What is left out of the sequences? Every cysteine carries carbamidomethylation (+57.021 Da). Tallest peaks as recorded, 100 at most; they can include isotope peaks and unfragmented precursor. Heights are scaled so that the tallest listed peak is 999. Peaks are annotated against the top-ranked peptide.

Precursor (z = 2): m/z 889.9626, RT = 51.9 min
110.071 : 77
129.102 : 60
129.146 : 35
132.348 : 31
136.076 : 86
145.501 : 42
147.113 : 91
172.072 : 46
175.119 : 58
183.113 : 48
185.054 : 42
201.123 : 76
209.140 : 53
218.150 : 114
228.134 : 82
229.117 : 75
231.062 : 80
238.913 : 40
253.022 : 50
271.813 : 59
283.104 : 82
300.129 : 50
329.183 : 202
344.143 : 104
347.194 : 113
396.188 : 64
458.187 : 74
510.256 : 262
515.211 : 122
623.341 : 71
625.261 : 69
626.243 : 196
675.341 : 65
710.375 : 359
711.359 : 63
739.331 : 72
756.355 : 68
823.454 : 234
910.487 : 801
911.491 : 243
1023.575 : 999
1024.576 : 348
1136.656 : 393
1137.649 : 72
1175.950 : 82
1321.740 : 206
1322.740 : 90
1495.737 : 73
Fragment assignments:
- 147.113: y1+ +K
- 218.150: y2+ +A
- 347.194: y3+ +E
- 510.256: y4+ +Y
- 623.341: y5+ +L
- 710.375: y6+ +S
- 823.454: y7+ +L
- 910.487: y8+ +S
- 1023.575: y9+ +L
- 1136.656: y10+ +I
- 1321.740: y12+ +GQ
- 231.062: b2+ +DD
- 344.143: b3+ +L
- 458.187: b4+ +N
- 515.211: b5+ +G
- 756.355: b7+ +QI
- 129.102: y1-H2O+
- 201.123: y2-NH3+
- 329.183: y3-H2O+
- 625.261: b6-H2O+
- 626.243: b6-NH3+
- 739.331: b7-NH3+
- 172.072: int(NG)
- 228.134: int(LN)
- 229.117: int(DL)
- 300.129: int(NGQ)
- 136.076: imm(Y)
- 911.491: y8+ M+1
- 1024.576: y9+ M+1
- 1322.740: y12+ M+1
Proposed sequence: DDLNGQILSLSLYEAK 99%
Molecular formula: C78H127N19O28
Explained intensity: 85%
Order taken from the database: none

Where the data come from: The specimen is from Homo sapiens. The method of fragmentation was HCD.